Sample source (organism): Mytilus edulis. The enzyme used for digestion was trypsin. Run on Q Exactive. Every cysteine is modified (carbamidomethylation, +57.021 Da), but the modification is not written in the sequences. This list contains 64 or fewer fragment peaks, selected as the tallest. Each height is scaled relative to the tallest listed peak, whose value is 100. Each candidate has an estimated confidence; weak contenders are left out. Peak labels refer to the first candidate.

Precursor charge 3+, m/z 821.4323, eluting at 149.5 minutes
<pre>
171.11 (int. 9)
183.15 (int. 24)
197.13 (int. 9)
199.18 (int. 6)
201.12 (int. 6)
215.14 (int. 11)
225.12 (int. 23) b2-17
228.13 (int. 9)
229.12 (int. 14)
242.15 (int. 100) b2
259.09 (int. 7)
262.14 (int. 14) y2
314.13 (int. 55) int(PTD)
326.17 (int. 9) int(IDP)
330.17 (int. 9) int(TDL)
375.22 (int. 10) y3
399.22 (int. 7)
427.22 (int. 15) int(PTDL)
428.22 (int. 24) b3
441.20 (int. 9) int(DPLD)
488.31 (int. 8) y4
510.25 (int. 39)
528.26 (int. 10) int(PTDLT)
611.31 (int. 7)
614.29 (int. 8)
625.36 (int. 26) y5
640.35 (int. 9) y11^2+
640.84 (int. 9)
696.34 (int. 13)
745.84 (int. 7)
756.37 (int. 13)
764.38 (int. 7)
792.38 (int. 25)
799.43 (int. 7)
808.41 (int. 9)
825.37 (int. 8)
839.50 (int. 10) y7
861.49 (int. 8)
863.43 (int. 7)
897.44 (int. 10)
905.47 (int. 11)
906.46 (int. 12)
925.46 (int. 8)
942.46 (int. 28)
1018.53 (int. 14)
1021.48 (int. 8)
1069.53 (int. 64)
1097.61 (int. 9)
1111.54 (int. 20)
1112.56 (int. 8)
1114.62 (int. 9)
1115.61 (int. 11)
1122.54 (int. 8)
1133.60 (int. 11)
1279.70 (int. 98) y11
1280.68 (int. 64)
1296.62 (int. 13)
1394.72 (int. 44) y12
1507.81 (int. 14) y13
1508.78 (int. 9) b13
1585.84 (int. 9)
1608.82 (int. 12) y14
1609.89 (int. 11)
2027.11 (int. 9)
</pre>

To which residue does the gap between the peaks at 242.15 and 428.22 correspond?
Observed difference: 186.07. Matching residue: tryptophan (W). Residue mass: 186.08.

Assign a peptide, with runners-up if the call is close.
LQWPTDLTIDPLDDTLHILDK
Estimated probability: 99%

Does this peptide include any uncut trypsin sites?
Zero missed sites.

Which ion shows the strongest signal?
At m/z 242.15 the ion is b2, which denotes the first 2 residues (LQ), charge 1+.